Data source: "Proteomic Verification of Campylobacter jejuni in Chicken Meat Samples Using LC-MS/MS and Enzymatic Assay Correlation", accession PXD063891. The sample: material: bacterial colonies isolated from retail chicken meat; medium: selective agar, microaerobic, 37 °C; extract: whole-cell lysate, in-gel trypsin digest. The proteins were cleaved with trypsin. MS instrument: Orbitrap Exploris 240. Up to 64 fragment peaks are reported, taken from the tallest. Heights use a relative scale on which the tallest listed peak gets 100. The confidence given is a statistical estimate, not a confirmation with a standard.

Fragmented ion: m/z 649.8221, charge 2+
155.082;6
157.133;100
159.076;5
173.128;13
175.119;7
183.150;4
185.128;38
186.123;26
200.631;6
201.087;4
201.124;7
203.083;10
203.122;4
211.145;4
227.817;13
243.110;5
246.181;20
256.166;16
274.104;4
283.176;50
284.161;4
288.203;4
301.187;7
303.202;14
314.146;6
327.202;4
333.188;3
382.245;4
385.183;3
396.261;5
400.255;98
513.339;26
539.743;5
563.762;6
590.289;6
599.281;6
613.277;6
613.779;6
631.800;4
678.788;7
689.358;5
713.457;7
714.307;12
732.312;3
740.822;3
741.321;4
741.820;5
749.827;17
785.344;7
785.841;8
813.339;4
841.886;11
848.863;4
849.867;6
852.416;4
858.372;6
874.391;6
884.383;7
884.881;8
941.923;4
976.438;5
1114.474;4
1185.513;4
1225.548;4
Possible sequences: {"FGLEYVAADGTR": "probable"}
Modified residues: none
Chemical formula: C58H87N15O19
Calculated monoisotopic mass: 1297.6303 Da
Precursor error: -0.5 ppm
Intensity explained: 4%
Order not fixed by the main ion series: F1-E4, A7-D9, G10-T11
Peak identities: 175.119 (y1), 333.188 (y3), 590.289 (y6), 689.358 (y7), 852.416 (y8)